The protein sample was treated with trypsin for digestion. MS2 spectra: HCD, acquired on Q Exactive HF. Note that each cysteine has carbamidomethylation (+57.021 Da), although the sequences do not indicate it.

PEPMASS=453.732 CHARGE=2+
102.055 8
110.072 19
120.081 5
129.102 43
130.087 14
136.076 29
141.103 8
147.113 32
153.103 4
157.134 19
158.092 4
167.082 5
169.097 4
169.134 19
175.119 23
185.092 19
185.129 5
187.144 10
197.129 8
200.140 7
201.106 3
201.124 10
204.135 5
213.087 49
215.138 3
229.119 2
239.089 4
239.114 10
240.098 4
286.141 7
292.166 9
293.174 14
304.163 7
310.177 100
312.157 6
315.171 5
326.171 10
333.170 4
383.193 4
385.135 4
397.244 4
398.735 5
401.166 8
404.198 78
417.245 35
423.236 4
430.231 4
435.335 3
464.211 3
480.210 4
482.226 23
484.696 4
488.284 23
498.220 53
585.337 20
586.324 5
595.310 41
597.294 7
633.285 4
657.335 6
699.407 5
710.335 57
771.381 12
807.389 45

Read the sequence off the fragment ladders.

Charge 2+ and m/z 453.732 put the neutral mass of the precursor at 905.449 Da.

The y-ion series, read from the C-terminus, with a start of 19.018 (water plus a proton):
y1 147.113: +128.095 = K
y2 310.177: +163.064 = Y
y4 482.226: +172.049 = possibly D + G (order not shown)
y5 595.310: +113.084 = L/I
y6 710.335: +115.025 = D
y7 807.389: +97.054 = P
MH+ exceeds the last y ion by 99.07, corresponding to V

b series, N-terminal end first, starting from the mass of a proton (1.007):
b2 197.129: +196.122 = possibly P + V (order not shown)
b3 312.157: +115.028 = D
b ion 597.294: +285.137 = possibly E + R, or V + W (order not shown)
From the last b ion to the whole peptide (MH+, less water): 291.15 = possibly K + Y (order not shown)

From these steps alone: VPDL{172.049}YK. Any L could be I.

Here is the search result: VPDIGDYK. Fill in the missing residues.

172.049: GD, 172.048 by calculation
Total: 905.449 Da calculated, 905.449 Da from the precursor.

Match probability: 99%
Matched peaks: 129.10 = y1-H2O, 130.09 = y1-NH3, 136.08 = immonium Y, 147.11 = y1, 169.13 = a2, 185.09 = int. PD-CO, 197.13 = b2, 201.12 = int. DI-CO, 213.09 = int. PD, 229.12 = int. DI, 286.14 = int. DIG, 292.17 = y2-H2O, 310.18 = y2, 312.16 = b3, 326.17 = int. PDI, 383.19 = int. PDIG, 401.17 = int. DIGD, 404.20 = y7++, 464.21 = y4-H2O, 482.23 = y4, 498.22 = int. PDIGD, 595.31 = y5, 597.29 = b6, 710.34 = y6, 807.39 = y7
Likely co-fragmented peptide: ALTHYANPALER, charge 3, m/z 452.57; its peaks: 175.12 = y1, 185.13 = b2, 304.16 = y2, 417.25 = y3, 423.24 = b4, 488.28 = y4, 585.34 = y5, 657.34 = b6, 771.38 = b7